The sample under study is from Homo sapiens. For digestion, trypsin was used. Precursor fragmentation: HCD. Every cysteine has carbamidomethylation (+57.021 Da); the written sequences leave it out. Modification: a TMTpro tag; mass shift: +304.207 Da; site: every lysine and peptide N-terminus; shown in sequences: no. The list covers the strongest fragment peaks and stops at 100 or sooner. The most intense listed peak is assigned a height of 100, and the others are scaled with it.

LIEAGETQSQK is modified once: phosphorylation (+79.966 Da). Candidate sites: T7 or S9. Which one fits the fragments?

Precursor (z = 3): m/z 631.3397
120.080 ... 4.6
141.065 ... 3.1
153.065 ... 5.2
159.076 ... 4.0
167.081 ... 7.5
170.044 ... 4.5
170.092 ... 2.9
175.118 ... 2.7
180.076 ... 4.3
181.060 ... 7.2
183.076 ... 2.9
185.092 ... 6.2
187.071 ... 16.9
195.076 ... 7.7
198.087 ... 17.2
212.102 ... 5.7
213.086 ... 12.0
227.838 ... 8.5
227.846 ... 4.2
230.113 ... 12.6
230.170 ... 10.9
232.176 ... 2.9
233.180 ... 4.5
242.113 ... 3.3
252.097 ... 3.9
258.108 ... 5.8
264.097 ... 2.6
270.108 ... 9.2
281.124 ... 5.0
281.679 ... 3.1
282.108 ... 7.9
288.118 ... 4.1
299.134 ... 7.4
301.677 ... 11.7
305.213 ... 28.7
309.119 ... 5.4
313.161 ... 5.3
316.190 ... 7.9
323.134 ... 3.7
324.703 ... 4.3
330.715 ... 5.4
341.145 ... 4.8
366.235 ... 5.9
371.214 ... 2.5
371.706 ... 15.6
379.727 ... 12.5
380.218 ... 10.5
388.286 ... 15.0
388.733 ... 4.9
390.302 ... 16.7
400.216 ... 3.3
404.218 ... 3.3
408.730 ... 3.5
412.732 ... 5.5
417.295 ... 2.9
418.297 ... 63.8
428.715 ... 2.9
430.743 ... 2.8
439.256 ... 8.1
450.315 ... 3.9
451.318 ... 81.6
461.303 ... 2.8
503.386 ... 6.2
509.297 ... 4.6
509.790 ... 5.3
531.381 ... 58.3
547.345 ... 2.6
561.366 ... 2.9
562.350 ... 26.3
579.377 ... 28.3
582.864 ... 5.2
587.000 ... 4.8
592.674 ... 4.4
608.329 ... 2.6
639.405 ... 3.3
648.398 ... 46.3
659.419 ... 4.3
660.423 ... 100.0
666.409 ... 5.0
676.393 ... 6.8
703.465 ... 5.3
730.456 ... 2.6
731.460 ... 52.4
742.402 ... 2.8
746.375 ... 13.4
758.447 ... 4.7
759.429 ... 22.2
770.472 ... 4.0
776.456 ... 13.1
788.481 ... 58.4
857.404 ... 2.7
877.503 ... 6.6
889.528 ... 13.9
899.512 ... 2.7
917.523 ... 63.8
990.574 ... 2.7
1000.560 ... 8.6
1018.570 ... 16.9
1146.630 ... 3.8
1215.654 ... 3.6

S9 accounts for y3 at 746.375, b7 at 1018.570 and b8 at 1146.630, which T7 cannot do. It is on S9, making the peptide LIEAGETQS(ph)QK.

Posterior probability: 0.99
Assigned peaks:
mz,ion
159.08,internal-GE-CO
187.07,internal-GE
212.10,internal-TQ-H2O
230.11,internal-TQ
258.11,internal-EAG
270.11,internal-GET-H2O
281.68,y2-NH3 2+
288.12,internal-GET
305.21,whole tag
324.70,y3-H3PO4 2+
388.73,y4-H3PO4 2+
390.30,a1
418.30,b1
428.72,y4-H2O 2+
439.26,y5-H3PO4 2+
451.32,y1
503.39,a2
531.38,b2
561.37,y2-H2O
562.35,y2-NH3
579.38,y2
648.40,y3-H3PO4
660.42,b3
703.47,a4
731.46,b4
746.38,y3
770.47,b5-H2O
776.46,y4-H3PO4
788.48,b5
857.40,y4-NH3
877.50,y5-H3PO4
889.53,a6
899.51,b6-H2O
917.52,b6
990.57,a7
1000.56,b7-H2O
1018.57,b7
1146.63,b8
1215.65,b9-H3PO4